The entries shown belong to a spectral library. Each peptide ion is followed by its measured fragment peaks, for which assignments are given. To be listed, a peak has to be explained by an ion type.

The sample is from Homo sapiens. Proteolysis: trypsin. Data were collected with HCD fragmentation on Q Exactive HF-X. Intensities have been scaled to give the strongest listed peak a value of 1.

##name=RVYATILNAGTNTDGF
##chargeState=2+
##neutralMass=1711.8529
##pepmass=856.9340
m/z        rel_int    annotation
================================
120.081    0.600      immonium F
136.075    0.203      immonium Y
158.091    0.103      NA-28 internal
159.076    0.130      GT internal
166.086    0.325      y1
173.055    0.103      DG internal
186.087    0.142      NA internal
188.103    0.112      TN-28 internal
198.087    0.118      TN-18 internal
199.070    0.180      TD-18 internal
216.097    0.508      TN internal
217.081    0.264      TD internal
223.107    0.378      y2
228.134    0.119      LN internal
256.175    0.088      b2
331.124    0.110      NTD internal
338.135    0.095      y3
374.165    0.116      GTNT internal
388.145    0.095      NTDG internal
419.232    0.144      b3
421.169    0.205      y4-18
439.177    0.156      y4
466.271    0.121      b8^2
490.275    0.217      b4
501.786    0.121      b9^2
530.299    0.121      b10^2
535.210    0.129      y5-18
553.222    0.139      y5
591.327    0.392      b5
676.414    0.426      a6
688.371    0.108      b13^2
693.276    0.135      y7-18
704.407    0.903      b6
711.292    0.111      y7
764.322    0.095      y8-18
782.329    0.093      y8
789.491    0.268      a7
817.492    1.000      b7
903.533    0.094      a8
931.533    0.831      b8
1002.571   0.651      b9
1059.603   0.392      b10
1160.648   0.380      b11
1274.682   0.380      b12
Assignment confidence: 99%